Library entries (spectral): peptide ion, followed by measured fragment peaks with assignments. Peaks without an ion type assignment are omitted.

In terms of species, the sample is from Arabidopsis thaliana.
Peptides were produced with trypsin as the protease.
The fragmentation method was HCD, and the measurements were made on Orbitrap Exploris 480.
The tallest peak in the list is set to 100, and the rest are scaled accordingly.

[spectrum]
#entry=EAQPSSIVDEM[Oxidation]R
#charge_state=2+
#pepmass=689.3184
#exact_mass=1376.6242
#1 158.09(9) [y1-NH3]
#2 173.09(23) [a2]
#3 175.12(39) [y1]
#4 183.07(25) [b2-H2O]
#5 201.09(14) [b2]
#6 311.13(30) [b3-H2O]
#7 329.14(22) [b3]
#8 502.22(7) [y4-CH4SO]
#9 525.25(21) [y9^2+]
#10 566.22(17) [y4]
#11 580.27(13) [y10-H2O^2+]
#12 601.29(17) [y5-CH4SO]
#13 665.29(33) [y5]
#14 778.36(10) [y6]
#15 801.40(16) [y7-CH4SO]
#16 865.40(15) [y7]
#17 888.43(16) [y8-CH4SO]
#18 952.43(25) [y8]
#19 1049.49(100) [y9]
ID confidence: 99%

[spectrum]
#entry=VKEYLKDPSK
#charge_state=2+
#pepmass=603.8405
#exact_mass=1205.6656
#1 129.10(100) [y1-H2O]
#2 130.09(8) [y1-NH3]
#3 136.08(10) [immonium Y]
#4 147.11(17) [y1]
#5 216.13(4) [y2-H2O]
#6 228.17(11) [b2]
#7 234.14(12) [y2]
#8 331.20(43) [y3]
#9 339.20(4) [b3-H2O]
#10 357.21(8) [b3]
#11 446.22(8) [y4]
#12 520.28(5) [b4]
#13 554.31(9) [y9^2+]
#14 574.32(8) [y5]
#15 687.41(8) [y6]
#16 850.47(13) [y7]
#17 876.49(9) [b7]
#18 961.50(4) [y8-H2O]
#19 979.51(25) [y8]
ID confidence: 99%

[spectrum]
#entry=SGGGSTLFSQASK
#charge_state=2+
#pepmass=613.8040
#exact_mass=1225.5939
#1 120.08(21) [immonium F]
#2 127.05(17) [b2-H2O]
#3 129.10(100) [y1-H2O]
#4 130.09(21) [y1-NH3]
#5 145.06(20) [b2]
#6 147.11(46) [y1]
#7 202.08(12) [b3]
#8 241.09(14) [b4-H2O]
#9 520.27(19) [y5]
#10 604.80(9) [p-H2O^2+]
#11 667.34(25) [y6]
#12 780.43(18) [y7]
#13 881.47(22) [y8]
ID confidence: 99%